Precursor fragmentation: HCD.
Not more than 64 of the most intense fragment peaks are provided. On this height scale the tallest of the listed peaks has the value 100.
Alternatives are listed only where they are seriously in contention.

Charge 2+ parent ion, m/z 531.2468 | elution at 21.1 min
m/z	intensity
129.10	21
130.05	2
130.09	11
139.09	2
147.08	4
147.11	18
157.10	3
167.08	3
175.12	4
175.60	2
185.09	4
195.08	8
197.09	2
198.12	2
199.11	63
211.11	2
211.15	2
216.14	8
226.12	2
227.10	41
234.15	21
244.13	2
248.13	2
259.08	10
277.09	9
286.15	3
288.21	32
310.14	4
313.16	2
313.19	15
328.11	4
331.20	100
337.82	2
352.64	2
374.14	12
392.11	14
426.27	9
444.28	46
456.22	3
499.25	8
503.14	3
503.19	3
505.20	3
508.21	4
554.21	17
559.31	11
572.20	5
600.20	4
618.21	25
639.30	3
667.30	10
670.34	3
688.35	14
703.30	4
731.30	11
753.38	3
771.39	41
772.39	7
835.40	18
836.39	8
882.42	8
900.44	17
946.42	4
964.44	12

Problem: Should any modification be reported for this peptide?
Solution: Yes, this peptide carries oxidation on M3.

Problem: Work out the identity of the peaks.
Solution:
* 331.20 = y_3
* 199.11 = a_2
* 444.28 = y_4
* 771.39 = y_7-CH4SO
* 227.10 = b_2
* 618.21 = b_5
* 234.15 = y_2
* 129.10 = y_1-H2O
* 835.40 = y_7
* 147.11 = y_1
* 900.44 = y_8-CH4SO
* 554.21 = b_5-CH4SO
* 313.19 = y_3-H2O
* 392.11 = M(ox)ED internal
* 688.35 = y_6
* 374.14 = b_3
* 964.44 = y_8
* 559.31 = y_5
* 731.30 = b_6
* 130.09 = y_1-NH3
* 259.08 = EM(ox)-H2O internal
* 667.30 = b_6-CH4SO
* 277.09 = EM(ox) internal
* 426.27 = y_4-H2O
* 216.14 = y_2-H2O
* 499.25 = prec-CH4SO++
* 310.14 = b_3-CH4SO
* 600.20 = b_5-H2O
* 185.09 = PS internal
* 703.30 = a_6
* 946.42 = y_8-H2O
* 167.08 = PS-H2O internal
* 505.20 = M(ox)EDL internal
* 157.10 = PS-CO internal
* 670.34 = y_6-H2O
* 211.15 = LP internal

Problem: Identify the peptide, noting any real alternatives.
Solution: PEM(ox)EDLPSK (near certain)

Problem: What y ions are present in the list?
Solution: y1, y2, y3, y4, y5, y6, y7 and y8.

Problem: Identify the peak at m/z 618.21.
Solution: What appears at m/z 618.21 is b_5, namely the first 5 residues (PEMED), charge 1+.

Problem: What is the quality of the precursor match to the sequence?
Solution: Since the calculated m/z is 531.2446, the error works out to +4.1 ppm.

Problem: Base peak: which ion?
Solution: The ion observed at m/z 331.20 is y_3. It represents the last 3 residues (PSK), charge 1+.